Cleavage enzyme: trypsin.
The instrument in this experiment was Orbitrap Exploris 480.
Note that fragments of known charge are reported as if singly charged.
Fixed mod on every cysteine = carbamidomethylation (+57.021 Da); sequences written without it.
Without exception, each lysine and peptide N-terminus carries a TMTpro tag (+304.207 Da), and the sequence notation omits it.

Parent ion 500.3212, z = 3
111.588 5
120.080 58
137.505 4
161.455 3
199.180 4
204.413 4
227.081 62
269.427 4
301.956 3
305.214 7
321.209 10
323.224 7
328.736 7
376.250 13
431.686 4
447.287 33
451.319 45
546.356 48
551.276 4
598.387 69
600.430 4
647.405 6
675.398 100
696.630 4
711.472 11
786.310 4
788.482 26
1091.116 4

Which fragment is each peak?
120.080 (immonium F); 305.214 (whole tag); 376.250 (b1); 447.287 (b2); 451.319 (y1); 546.356 (b3); 598.387 (y2); 647.405 (a4); 675.398 (b4); 711.472 (y3); 788.482 (b5)

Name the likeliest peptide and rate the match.
AAVELLFK (99%)